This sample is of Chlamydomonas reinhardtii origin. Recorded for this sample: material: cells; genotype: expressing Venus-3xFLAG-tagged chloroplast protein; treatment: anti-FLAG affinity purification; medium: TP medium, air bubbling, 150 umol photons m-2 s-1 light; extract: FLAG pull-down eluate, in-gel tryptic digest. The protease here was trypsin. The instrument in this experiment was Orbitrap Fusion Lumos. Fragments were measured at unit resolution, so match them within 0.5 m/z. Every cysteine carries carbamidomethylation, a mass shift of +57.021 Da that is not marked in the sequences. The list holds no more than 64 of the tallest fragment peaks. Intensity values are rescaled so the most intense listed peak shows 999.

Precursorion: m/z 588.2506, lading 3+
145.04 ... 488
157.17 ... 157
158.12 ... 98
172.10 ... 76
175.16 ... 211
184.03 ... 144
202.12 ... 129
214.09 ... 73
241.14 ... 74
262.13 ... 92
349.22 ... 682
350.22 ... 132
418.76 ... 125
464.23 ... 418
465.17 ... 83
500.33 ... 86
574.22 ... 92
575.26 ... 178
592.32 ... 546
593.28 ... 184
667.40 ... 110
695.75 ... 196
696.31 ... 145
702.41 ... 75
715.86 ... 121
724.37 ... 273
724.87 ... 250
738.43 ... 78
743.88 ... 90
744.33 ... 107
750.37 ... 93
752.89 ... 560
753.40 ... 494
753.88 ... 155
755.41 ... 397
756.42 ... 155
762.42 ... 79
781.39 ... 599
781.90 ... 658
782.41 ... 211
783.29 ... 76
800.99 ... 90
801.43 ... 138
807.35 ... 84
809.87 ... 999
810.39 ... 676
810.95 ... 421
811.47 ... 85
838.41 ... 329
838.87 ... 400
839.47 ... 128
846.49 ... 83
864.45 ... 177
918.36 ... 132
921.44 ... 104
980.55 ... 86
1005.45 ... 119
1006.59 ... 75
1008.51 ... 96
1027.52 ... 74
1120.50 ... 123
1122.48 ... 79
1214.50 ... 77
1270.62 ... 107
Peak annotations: 175.16 (y_1 +R), 262.13 (y_2 +S), 349.22 (y_3 +S), 464.23 (y_4 +D), 592.32 (y_5 +Q), 755.41 (y_6 +Y), 918.36 (y_7 +Y), 1005.45 (y_8 +S), 1120.50 (y_9 +D), 667.40 (y_11++ +GR), 695.75 (y_12++ +G), 724.37 (y_13++ +G), 752.89 (y_14++ +G), 781.39 (y_15++ +G), 809.87 (y_16++ +G), 838.41 (y_17++ +G), 145.04 (b_2 +SG), 202.12 (b_3 +G), 1008.51 (b_12), 157.17 (y_1-H2O), 574.22 (y_5-H2O), 575.26 (y_5-NH3), 738.43 (y_6-NH3), 743.88 (y_14-H2O++), 800.99 (y_16-H2O++), 184.03 (b_3-H2O), 241.14 (b_4-H2O), 350.22 (y_3 isotope), 465.17 (y_4 isotope), 593.28 (y_5 isotope), 756.42 (y_6 isotope), 1006.59 (y_8 isotope)
Likeliest peptide: SGGGGGGGRDSYYQDSSR
Probability correct: 99%
Lower-ranked matches: none close
Modifications: none; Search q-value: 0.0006; Protein match: RNA helicase (CHLRE_17g727700v5, A0A2K3CQR4); Residues: 767-784; Protein's organism: Chlamydomonas reinhardtii; Observed mass: 1761.730 Da; Residues the ladder does not order: G8-R9